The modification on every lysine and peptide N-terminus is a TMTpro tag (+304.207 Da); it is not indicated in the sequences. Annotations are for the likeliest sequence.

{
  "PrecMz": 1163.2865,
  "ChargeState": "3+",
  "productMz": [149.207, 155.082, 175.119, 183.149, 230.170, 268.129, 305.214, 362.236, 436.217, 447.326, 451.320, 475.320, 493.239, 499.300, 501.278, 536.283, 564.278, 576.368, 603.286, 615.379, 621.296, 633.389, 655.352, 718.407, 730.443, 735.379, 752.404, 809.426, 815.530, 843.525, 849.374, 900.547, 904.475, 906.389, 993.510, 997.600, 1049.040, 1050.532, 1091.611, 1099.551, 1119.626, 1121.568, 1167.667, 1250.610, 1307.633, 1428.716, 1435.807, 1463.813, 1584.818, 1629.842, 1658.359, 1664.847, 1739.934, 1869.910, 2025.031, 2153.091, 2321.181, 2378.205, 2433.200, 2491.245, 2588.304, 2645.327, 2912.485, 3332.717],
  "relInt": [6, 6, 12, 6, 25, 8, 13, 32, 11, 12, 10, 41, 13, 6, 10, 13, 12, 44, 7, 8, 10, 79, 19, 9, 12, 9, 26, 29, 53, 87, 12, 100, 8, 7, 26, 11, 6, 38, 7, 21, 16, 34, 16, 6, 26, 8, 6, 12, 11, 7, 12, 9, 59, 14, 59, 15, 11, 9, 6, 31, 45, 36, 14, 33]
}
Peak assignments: 175.119 y(1) +R, 501.278 y(5), 655.352 y(7) +PG, 752.404 y(8) +P, 809.426 y(9) +G, 993.510 y(11) +PS, 1050.532 y(12) +G, 1121.568 y(13) +A, 1250.610 y(14) +E, 1307.633 y(15) +G, 1739.934 y(16) +K, 2025.031 y(19) +P[Oxidation]GD, 2153.091 y(21) +GA, 2321.181 y(23) +PA, 2378.205 y(24) +G, 2491.245 y(25) +P[Oxidation], 2588.304 y(26) +P, 2645.327 y(27) +G, 2912.485 y(30) +GPI, 362.236 b(1) +G, 475.320 b(2) +L, 576.368 b(3) +T, 633.389 b(4) +G, 730.443 b(5) +P, 843.525 b(6) +I, 900.547 b(7) +G, 997.600 b(8) +P, 1167.667 b(10) +P[Oxidation]G, 1463.813 b(14), 1119.626 b(19)^2, 735.379 y(8)-NH3, 615.379 b(4)-H2O, 1584.818 b(30)-NH3^2, 447.326 a(2), 815.530 a(6), 155.082 internal GP, 268.129 internal GPP[Oxidation], 436.217 internal PP[Oxidation]GPA, 493.239 internal PP[Oxidation]GPAG, 718.407 internal P[Oxidation]GDK, 904.475 internal P[Oxidation]GDKGE, 305.214 cleaved tag
Suggested sequence: GLTGPIGPP[Oxidation]GPAGAP[Oxidation]GDKGEAGPSGPPGPTGAR (75%)
Neutral mass: 3486.838 Da

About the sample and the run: The material is from Mus musculus. Sample conditions: strain: C57BL/6J; genotype: wild type; mixed in run: ages 6, 15, 24 and 30 months. The digest was prepared with trypsin. Mass spectrometer used: Orbitrap Fusion Lumos.